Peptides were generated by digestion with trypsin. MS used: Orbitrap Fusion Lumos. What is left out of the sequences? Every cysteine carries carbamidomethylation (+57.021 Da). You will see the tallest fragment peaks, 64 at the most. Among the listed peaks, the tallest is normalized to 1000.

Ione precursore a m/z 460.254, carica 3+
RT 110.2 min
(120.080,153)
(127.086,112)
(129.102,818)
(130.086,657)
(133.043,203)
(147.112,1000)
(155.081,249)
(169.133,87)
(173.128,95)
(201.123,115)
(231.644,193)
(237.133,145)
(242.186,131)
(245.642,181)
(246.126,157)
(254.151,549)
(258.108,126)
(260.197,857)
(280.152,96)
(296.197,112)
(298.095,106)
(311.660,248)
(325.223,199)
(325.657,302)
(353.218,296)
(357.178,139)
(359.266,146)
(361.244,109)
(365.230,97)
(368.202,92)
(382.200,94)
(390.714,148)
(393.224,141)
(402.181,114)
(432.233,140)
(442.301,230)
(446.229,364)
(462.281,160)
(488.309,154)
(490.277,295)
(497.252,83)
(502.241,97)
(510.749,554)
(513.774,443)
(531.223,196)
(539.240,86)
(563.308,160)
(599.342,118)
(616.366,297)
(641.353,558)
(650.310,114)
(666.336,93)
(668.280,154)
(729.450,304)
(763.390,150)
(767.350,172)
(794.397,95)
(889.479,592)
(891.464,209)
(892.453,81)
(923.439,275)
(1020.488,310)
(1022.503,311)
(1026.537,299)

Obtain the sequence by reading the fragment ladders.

Converting the precursor at m/z 460.254 (3+) to neutral mass gives 1377.740 Da.

Beginning at water plus a proton (19.018), read the y ions from the C-terminus:
y1 147.112: +128.094 = K
y2 260.197: +113.085 = L/I
y3 359.266: +99.069 = V
y4 488.309: +129.043 = E
y5 616.366: +128.057 = Q
y6 729.450: +113.084 = L/I
y7 889.479: +160.029 = C(+57.02)
y8 1026.537: +137.058 = H
Intact peptide (MH+) less the final y ion: 352.21 = residues left unassigned

b series, read from the N-terminus, beginning at a proton (1.007):
b2 155.081: +154.074 = a mass that would fit G + P
b3 254.151: +99.070 = V
b4 353.218: +99.067 = V
b5 490.277: +137.059 = H
b6 650.310: +160.033 = C(+57.02)
b7 763.390: +113.080 = L/I
b9 1020.488: +257.098 = a mass that would fit A + W, or C(+57.02) + P, or E + Q
What is left from the last b ion to MH+ less water: 340.25 = residues left unassigned

That gives [154.074 Da]VVHCLQEVLK; these steps do not settle the rest. Mass does not tell L from I, so L stands for either.

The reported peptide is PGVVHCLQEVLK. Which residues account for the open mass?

154.074 Da is PG, whose residues add up to 154.074.
Calculated mass 1377.744 Da; observed 1377.740 Da.

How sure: 0.99
Peak assignments: 127.086 [a2] | 129.102 [y1-18] | 130.086 [y1-17] | 133.043 [C(cam) immonium] | 147.112 [y1] | 155.081 [b2] | 237.133 [internal VH] | 242.186 [y2-18] | 245.642 [b5^2] | 254.151 [b3] | 258.108 [internal QE] | 260.197 [y2] | 298.095 [internal HC] | 325.223 [a4] | 325.657 [b6^2] | 353.218 [b4] | 357.178 [internal QEV] | 359.266 [y3] | 365.230 [y6^2] | 382.200 [b7^2] | 393.224 [internal GVVH] | 402.181 [internal CLQ] | 446.229 [b8^2] | 462.281 [a5] | 488.309 [y4] | 490.277 [b5] | 502.241 [b9-17^2] | 510.749 [b9^2] | 513.774 [y8^2] | 531.223 [internal CLQE] | 539.240 [internal HCLQ] | 563.308 [y9^2] | 599.342 [y5-17] | 616.366 [y5] | 641.353 [y11^2] | 650.310 [b6] | 729.450 [y6] | 763.390 [b7] | 889.479 [y7] | 1020.488 [b9] | 1026.537 [y8]